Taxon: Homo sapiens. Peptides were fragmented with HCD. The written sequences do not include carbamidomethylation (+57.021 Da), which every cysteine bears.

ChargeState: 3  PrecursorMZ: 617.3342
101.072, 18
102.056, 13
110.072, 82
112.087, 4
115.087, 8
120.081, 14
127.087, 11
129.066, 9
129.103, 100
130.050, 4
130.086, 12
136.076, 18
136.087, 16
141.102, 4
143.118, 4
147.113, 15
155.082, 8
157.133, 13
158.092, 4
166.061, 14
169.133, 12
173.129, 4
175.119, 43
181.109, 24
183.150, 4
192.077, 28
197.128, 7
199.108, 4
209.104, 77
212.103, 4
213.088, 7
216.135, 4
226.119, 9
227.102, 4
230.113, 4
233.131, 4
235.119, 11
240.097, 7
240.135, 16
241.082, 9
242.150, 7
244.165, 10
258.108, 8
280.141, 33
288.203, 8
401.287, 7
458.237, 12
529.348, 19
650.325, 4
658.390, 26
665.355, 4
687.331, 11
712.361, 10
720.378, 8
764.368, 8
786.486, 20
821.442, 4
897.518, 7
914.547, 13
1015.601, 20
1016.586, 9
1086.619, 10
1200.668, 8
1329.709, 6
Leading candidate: AHALQENATQKEQLLR
Chance of being right: 0.99
Molecular formula: C78H132N26O26; Calculated monoisotopic mass: 1848.9806 Da; Precursor error: +0.1 ppm; Share of listed intensity explained: 54%; From protein: General vesicular transport factor p115 (USO1, O60763); Organism: Homo sapiens
Peak assignments: 101.072: immonium Q; 102.056: immonium E; 110.072: immonium H; 112.087: immonium R-NH3; 158.092: y1-NH3; 175.119: y1; 181.109: a2; 209.104: b2; 212.103: internal TQ-H2O; 230.113: internal TQ; 240.097: internal QE-H2O; 242.150: internal LQ; 258.108: internal QE; 280.141: b3; 288.203: y2; 401.287: y3; 529.348: y4; 650.325: b6; 658.390: y5; 665.355: y11^2; 720.378: y12-H2O^2; 764.368: b7; 786.486: y6; 821.442: y14^2; 897.518: y7-NH3; 914.547: y7; 1015.601: y8; 1086.619: y9; 1200.668: y10; 1329.709: y11